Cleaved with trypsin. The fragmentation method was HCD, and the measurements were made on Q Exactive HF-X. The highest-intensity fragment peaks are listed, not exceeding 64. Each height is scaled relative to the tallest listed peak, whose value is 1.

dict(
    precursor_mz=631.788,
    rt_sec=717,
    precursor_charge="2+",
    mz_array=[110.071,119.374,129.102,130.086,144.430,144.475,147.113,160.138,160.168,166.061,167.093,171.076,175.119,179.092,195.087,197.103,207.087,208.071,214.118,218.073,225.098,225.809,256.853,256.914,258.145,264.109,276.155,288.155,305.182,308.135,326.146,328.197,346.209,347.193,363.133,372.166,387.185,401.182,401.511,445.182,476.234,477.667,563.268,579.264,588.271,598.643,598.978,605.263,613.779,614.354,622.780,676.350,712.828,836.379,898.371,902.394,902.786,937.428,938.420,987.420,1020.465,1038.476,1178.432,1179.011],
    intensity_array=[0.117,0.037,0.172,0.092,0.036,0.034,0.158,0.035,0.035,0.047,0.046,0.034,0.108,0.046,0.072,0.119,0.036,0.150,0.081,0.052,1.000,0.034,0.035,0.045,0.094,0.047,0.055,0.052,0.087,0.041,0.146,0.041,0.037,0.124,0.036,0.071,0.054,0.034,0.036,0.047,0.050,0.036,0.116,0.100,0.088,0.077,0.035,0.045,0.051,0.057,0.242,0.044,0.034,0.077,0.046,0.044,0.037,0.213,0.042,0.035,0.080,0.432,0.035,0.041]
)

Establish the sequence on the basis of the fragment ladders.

The uncharged mass of the precursor at m/z 631.788 (2+) is 1261.561 Da.

Stepping through the y ions from the C-terminus, beginning from water plus a proton (19.018):
y1 147.113: +128.095 = K
y2 276.155: +129.042 = E
y3 347.193: +71.038 = A
y4 476.234: +129.041 = E
y5 563.268: +87.034 = S
y6 676.350: +113.082 = L/I
y7 836.379: +160.029 = C(+57.02)
y8 937.428: +101.049 = T
y9 1038.476: +101.048 = T
Step from the final y ion to the whole peptide (MH+): 224.09 = a gap consistent with H + S

We read the b series from the N-terminus, starting from a proton (1.007):
b2 225.098: +224.091 = a gap consistent with H + S
b3 326.146: +101.048 = T
b? 987.420: +661.274 = a gap of unknown composition
How far from the last b ion to MH+ minus water? 257.14 = a gap consistent with E + K, or R + T

Putting the steps together: {224.091}TTC(cam)LSEAEK. This is not a full sequence. L stands for leucine or isoleucine, which have the same mass.

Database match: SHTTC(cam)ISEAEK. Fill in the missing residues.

224.091 Da is SH, whose residues add up to 224.091.
Total: 1261.561 Da calculated, 1261.561 Da from the precursor.

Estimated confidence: very strong
Matched peaks: 225.098 = b2, 1038.476 = y9, 622.780 = prec-H2O²⁺, 937.428 = y8, 129.102 = y1-H2O, 147.113 = y1, 326.146 = b3, 347.193 = y3, 197.103 = a2, 110.071 = imm H, 563.268 = y5, 579.264 = y10-H2O²⁺, 258.145 = y2-H2O, 130.086 = y1-NH3, 588.271 = y10²⁺, 1020.465 = y9-H2O, 836.379 = y7, 276.155 = y2, 476.234 = y4, 898.371 = b8-H2O, 676.350 = y6, 308.135 = b3-H2O, 207.087 = b2-H2O, 363.133 = internal TTC(cam), 987.420 = b9